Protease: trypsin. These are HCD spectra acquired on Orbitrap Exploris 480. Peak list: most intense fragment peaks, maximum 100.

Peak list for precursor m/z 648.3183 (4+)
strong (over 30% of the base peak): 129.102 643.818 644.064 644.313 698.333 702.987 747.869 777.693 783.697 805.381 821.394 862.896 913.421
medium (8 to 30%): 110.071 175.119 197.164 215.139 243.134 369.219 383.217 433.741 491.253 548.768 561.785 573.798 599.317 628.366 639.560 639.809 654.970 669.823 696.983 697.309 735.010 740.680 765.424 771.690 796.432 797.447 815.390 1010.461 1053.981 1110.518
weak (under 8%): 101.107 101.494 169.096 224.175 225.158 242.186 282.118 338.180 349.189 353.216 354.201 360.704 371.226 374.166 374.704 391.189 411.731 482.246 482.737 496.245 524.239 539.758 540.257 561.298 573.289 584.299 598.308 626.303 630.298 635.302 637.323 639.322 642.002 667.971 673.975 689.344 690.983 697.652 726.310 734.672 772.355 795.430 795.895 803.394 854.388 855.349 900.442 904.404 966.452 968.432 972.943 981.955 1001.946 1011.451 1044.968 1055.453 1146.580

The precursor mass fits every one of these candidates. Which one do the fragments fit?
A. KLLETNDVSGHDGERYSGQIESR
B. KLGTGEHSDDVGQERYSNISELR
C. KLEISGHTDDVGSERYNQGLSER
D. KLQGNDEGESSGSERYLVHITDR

Candidate C: KLEISGHTDDVGSERYNQGLSER. The b and y ions that match come to 8 for A, 6 for B, 30 for C and 5 for D.

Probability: 99%
Annotation:
y1 175.119
y3 391.189
y5 561.298
y7 803.394
y9²⁺ 561.785
y10²⁺ 626.303
y11²⁺ 669.823
y12²⁺ 698.333
y13²⁺ 747.869
y14²⁺ 805.381
y15²⁺ 862.896
y16²⁺ 913.421
y17²⁺ 981.955
y17³⁺ 654.970
y18²⁺ 1010.461
y18³⁺ 673.975
y19²⁺ 1053.981
y19³⁺ 702.987
y20²⁺ 1110.518
y20³⁺ 740.680
y21³⁺ 783.697
y22³⁺ 821.394
b2 242.186
b3 371.226
b6 628.366
b7 765.424
b7²⁺ 383.217
b8²⁺ 433.741
b9²⁺ 491.253
b10²⁺ 548.768
y3-NH3 374.166
y15-NH3²⁺ 854.388
y17-H2O²⁺ 972.943
y18-NH3²⁺ 1001.946
y19-H2O²⁺ 1044.968
b2-H2O 224.175
b2-NH3 225.158
b3-H2O 353.216
b3-NH3 354.201
b7-NH3²⁺ 374.704
b9-H2O²⁺ 482.246
b9-NH3²⁺ 482.737
b10-H2O²⁺ 539.758
b10-NH3²⁺ 540.257
a1 101.107
parent-H2O⁴⁺ 643.818
parent-NH3⁴⁺ 644.064
LE-CO internal 215.139
LE internal 243.134
SGH internal 282.118
imm. H 110.071
parent-NH3⁴⁺ isotope 644.313